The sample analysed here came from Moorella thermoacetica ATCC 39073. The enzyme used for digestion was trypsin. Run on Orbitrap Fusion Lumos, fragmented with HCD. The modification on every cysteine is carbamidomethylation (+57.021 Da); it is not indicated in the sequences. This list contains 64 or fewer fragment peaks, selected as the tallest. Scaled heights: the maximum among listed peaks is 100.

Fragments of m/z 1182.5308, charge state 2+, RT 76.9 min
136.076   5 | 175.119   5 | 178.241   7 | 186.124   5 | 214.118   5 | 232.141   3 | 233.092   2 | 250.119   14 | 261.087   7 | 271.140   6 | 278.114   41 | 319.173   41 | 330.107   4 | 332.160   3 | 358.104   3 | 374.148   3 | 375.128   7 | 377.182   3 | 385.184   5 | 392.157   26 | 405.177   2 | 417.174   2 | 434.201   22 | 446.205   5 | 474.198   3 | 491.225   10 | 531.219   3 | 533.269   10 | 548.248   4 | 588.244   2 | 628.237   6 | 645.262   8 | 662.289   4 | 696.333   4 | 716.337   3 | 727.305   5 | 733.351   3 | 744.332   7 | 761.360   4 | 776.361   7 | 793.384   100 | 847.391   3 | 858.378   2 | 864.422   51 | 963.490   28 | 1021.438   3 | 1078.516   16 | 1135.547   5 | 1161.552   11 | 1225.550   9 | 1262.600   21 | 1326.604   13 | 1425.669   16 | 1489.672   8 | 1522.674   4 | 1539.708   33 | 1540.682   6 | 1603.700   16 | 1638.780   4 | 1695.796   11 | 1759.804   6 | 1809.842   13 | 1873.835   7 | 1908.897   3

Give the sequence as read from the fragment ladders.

The neutral mass is 2363.047 Da for the 2+ precursor at m/z 1182.5308.

The y-ion series, read from the C-terminus, with a start of 19.018 (water plus a proton):
y1 175.119: +156.101 = R
y2 232.141: +57.022 = G
y3 319.173: +87.032 = S
y4 434.201: +115.028 = D
y5 533.269: +99.068 = V
y6 696.333: +163.064 = Y
y7 793.384: +97.051 = P
y8 864.422: +71.038 = A
y9 963.490: +99.068 = V
y10 1078.516: +115.026 = D
y11 1225.550: +147.034 = M(+15.99)
y12 1326.604: +101.054 = T
y13 1489.672: +163.068 = Y
y14 1603.700: +114.028 = N
y? 1759.804: +156.104 = a gap that fits R, or G + V (order open)
y? 1873.835: +114.031 = N
From the final y ion to the whole peptide (MH+): 490.22 = an open gap

From a start of one proton (1.007), the b ions read from the N-terminal end:
b2 278.114: +277.107 = a gap that fits N + Y (order open)
b3 392.157: +114.043 = N
b4 491.225: +99.068 = V
b6 662.289: +171.064 = a gap that fits G + N (order open)
b7 761.360: +99.071 = V

Across the two ladders, b 662.289 to the complement of y 1759.804: 57.03 = G

What the steps support is <gap 277.107>NVNGVNYTM(ox)DVAPYVDSGR; they leave the rest open.

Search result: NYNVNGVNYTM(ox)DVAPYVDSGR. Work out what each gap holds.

The gap of 277.107 is NY, calculated 277.106.
The peptide's calculated mass is 2363.049 Da.

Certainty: 99%
Identified fragments: y1 = 175.119 | y2 = 232.141 | y3 = 319.173 | y4 = 434.201 | y5 = 533.269 | y6 = 696.333 | y7 = 793.384 | y8 = 864.422 | y9 = 963.490 | y10 = 1078.516 | y11 = 1225.550 | y12 = 1326.604 | y13 = 1489.672 | y14 = 1603.700 | y16 = 1759.804 | y17 = 1873.835 | b2 = 278.114 | b3 = 392.157 | b4 = 491.225 | b6 = 662.289 | b7 = 761.360 | y4-NH3 = 417.174 | y7-NH3 = 776.361 | y8-NH3 = 847.391 | y11-CH4SO = 1161.552 | y12-CH4SO = 1262.600 | y13-CH4SO = 1425.669 | y14-CH4SO = 1539.708 | y15-CH4SO = 1638.780 | y16-CH4SO = 1695.796 | y17-CH4SO = 1809.842 | b2-NH3 = 261.087 | b3-H2O = 374.148 | b3-NH3 = 375.128 | b4-NH3 = 474.198 | b5-NH3 = 588.244 | b6-NH3 = 645.262 | b7-NH3 = 744.332 | b8-NH3 = 858.378 | b9-NH3 = 1021.438 | a2 = 250.119 | NV-CO internal = 186.124 | NV internal = 214.118 | VNG internal = 271.140 | APY internal = 332.160 | YNV internal = 377.182 | NVNG internal = 385.184 | imm Y = 136.076